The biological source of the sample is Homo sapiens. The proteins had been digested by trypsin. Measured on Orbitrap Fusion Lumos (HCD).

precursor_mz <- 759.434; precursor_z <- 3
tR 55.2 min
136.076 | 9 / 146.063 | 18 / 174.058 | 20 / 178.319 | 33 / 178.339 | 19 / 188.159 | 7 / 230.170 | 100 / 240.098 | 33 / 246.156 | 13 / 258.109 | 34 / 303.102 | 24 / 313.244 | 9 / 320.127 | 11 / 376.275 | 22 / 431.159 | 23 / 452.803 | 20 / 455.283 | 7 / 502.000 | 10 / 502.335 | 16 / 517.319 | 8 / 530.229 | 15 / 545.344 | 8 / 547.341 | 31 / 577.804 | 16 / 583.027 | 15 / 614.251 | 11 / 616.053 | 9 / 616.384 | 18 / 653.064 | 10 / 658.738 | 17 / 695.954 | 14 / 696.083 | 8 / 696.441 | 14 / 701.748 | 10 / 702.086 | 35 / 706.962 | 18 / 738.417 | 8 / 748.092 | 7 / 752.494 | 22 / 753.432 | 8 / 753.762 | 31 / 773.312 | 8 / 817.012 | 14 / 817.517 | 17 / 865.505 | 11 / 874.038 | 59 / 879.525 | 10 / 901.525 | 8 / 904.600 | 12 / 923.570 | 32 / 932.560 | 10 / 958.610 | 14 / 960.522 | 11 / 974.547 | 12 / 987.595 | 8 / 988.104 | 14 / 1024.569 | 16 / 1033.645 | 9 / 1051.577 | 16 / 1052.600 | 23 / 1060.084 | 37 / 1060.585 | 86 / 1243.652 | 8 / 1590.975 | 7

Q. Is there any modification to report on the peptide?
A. Yes, it bears acetylation on the N-terminus, a TMT 6/10/11-plex tag on K8, a TMT 6/10/11-plex tag on K10 and a TMT 6/10/11-plex tag on K13.

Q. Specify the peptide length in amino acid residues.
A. Residue count: 13.

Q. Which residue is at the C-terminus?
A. K = lysine.

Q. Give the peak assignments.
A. {"y1 +K[+229.1629]": 376.275, "y3 +GN": 547.341, "y4 +K[+229.1629]": 904.600, "y4^2+": 452.803, "y5 +E": 1033.645, "y5^2+": 517.319, "y6^2+ +K[+229.1629]": 695.954, "y7^2+ +L": 752.494, "y8^2+ +E": 817.012, "y9^2+ +N": 874.038, "y10^2+ +V": 923.570, "y10^3+": 616.053, "y11^2+ +Q": 987.595, "y11^3+": 658.738, "y12^3+ +E": 701.748, "b1 +[+42.0106]-M": 174.058, "b2 +E": 303.102, "b3 +Q": 431.159, "b4 +V": 530.229, "b6 +NE": 773.312, "b8 +LK[+229.1629]": 1243.652, "a1": 146.063, "prec-H2O^3+": 753.432, "prec-NH3^3+": 753.762, "cleaved tag": 230.170, "y10^3+ M+1": 616.384, "y8^2+ M+1": 817.517, "y11^2+ M+1": 988.104}

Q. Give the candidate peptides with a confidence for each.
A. [+42.0106]-MEQVNELK[+229.1629]EK[+229.1629]GNK[+229.1629]
ID confidence: 99%
Other candidates: -